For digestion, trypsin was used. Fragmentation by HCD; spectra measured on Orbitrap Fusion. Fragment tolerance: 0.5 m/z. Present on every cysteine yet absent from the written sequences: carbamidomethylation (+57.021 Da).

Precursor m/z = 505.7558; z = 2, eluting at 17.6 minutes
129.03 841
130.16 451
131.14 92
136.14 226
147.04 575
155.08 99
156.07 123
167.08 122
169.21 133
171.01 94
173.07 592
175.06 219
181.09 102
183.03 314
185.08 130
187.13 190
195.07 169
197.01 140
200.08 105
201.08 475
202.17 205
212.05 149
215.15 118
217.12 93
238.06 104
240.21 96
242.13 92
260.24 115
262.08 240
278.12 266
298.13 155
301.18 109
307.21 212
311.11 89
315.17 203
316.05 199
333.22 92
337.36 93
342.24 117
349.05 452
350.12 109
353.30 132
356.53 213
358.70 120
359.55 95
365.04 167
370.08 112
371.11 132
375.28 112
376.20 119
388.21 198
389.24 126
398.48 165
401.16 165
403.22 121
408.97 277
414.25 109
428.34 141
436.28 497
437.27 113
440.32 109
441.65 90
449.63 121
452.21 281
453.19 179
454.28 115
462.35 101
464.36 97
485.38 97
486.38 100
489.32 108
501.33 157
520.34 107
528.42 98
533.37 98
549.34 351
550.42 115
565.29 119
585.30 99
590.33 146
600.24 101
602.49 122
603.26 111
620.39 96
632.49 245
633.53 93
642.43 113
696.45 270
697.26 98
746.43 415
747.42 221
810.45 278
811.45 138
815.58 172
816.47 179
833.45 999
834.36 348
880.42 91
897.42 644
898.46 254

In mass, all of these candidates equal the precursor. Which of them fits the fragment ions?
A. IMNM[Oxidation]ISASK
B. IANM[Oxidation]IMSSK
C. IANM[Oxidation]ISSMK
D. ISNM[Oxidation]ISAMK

Candidate D: ISNM[Oxidation]ISAMK. b and y ions matched in the spectrum: 5 for A, 7 for B, 9 for C and 12 for D.

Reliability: 0.99
Ions assigned: 129.03 = y1-H2O, 147.04 = y1, 173.07 = a2, 183.03 = b2-H2O, 201.08 = b2, 278.12 = y2, 298.13 = b3-NH3, 315.17 = b3, 349.05 = y3, 350.12 = y3+i, 436.28 = y4, 437.27 = y4+i, 462.35 = b4, 549.34 = y5, 550.42 = y5+i, 696.45 = y6, 697.26 = y6+i, 810.45 = y7, 811.45 = y7+i, 897.42 = y8, 898.46 = y8+i